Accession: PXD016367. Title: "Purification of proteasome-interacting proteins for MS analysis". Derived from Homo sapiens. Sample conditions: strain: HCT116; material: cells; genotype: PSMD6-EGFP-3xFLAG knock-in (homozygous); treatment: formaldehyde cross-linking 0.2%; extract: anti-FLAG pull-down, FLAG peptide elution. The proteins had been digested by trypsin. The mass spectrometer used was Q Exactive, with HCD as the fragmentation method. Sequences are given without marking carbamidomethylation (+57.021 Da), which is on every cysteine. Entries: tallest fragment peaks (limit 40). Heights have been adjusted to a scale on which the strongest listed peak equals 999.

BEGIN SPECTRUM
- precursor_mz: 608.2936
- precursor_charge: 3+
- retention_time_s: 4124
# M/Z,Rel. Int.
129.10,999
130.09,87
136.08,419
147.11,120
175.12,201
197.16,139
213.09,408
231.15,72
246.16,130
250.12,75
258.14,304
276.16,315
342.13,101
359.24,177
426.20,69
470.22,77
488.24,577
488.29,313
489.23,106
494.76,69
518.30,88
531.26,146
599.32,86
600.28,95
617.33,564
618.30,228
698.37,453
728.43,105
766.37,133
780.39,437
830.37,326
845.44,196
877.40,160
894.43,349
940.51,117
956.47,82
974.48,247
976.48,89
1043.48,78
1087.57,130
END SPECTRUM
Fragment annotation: y1 +R = 175.12, y2 +A = 246.16, y3 +L = 359.24, y4 +E = 488.29, y5 +E = 617.33, y6 +Y = 780.39, y7 +N = 894.43, b4 = 531.26, b5 +S = 618.30, b7 +PD = 830.37, b9 +VN = 1043.48, y5-H2O = 599.32, y7-NH3 = 877.40, y8-NH3 = 976.48, b5-H2O = 600.28, b7-CH4SO = 766.37, internal PD = 213.09, internal PDVN = 426.20, imm. Y = 136.08
Call: [Acetyl]-KM[Oxidation]NVSPDVNYEELAR (35%); something else (65%)
Measured neutral mass: 1821.859 Da